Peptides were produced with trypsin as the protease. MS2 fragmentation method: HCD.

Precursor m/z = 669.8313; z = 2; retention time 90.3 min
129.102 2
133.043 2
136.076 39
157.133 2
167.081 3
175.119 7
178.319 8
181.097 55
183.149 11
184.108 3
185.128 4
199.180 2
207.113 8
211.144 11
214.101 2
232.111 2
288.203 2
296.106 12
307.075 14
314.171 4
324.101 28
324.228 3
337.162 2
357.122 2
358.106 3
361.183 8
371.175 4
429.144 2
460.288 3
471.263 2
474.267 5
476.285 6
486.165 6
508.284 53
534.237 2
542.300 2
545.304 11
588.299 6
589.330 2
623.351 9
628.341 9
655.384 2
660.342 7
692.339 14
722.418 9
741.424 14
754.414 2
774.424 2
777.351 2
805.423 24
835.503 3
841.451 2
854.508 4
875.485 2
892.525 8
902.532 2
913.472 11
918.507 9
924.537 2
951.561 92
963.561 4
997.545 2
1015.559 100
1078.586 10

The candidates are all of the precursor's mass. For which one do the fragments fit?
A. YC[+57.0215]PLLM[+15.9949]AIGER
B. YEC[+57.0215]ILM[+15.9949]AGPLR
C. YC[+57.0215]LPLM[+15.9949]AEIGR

A, YC[+57.0215]PLLM[+15.9949]AIGER. b and y ions matched: 12 for A, 4 for B and 10 for C.

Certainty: 99%
Fragment assignments:
175.119 → y1
361.183 → y3
474.267 → y4
545.304 → y5
692.339 → y6
805.423 → y7
918.507 → y8
1015.559 → y9
508.284 → y9^2
588.299 → y10^2
324.101 → b2
534.237 → b4
628.341 → y6-64
741.424 → y7-64
854.508 → y8-64
951.561 → y9-64
997.545 → y9-18
476.285 → y9-64^2
296.106 → a2
157.133 → int. AI-28
183.149 → int. PL-28
185.128 → int. AI
211.144 → int. PL
324.228 → int. PLL
371.175 → int. C[+57.0215]PL
471.263 → int. PLLM[+15.9949]
542.300 → int. PLLM[+15.9949]A
655.384 → int. PLLM[+15.9949]AI
133.043 → immonium C(cam)
136.076 → immonium Y